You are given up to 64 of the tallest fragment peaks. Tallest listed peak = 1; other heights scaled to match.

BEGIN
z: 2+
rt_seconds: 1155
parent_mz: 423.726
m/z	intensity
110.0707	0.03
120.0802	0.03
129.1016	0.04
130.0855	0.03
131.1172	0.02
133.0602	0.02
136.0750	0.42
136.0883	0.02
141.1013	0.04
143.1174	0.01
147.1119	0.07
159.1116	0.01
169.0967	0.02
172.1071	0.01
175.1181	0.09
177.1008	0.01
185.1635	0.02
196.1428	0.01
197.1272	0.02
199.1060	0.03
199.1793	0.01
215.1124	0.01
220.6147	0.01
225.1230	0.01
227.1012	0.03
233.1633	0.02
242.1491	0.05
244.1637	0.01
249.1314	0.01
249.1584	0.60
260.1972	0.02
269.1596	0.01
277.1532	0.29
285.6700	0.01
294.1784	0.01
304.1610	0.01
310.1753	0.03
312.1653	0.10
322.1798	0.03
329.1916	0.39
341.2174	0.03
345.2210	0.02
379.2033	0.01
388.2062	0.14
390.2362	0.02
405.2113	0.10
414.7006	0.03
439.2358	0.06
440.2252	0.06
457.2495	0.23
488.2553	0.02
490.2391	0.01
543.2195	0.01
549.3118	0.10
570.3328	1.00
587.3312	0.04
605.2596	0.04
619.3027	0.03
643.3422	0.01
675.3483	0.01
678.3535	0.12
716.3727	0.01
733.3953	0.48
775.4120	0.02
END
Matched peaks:
175.1181 → y1 +R
345.2210 → y3 +AV
549.3118 → y5 +GF
678.3535 → y6 +E
775.4120 → y7 +P
388.2062 → y7 2+
169.0967 → b2 +AP
379.2033 → y7-H2O 2+
141.1013 → a2
120.0802 → imm(F)
Peptide: APEGFAVR [good]
PTMs: none | Chemical formula: C38H59N11O11 | Theoretical neutral mass: 845.4396 Da | Explained intensity: 11% | Protein: Complement C1r subcomponent-like protein (C1RL, Q9NZP8) | Taxon: Homo sapiens | Measured neutral mass: 845.437 Da

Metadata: Source species: Homo sapiens. Recorded for this sample: material: colon biopsy tissue; clinical group: severe ulcerative colitis; treatment: none (no infliximab history). Proteolysis: trypsin. Instrument: Orbitrap Exploris 480; fragmentation: HCD.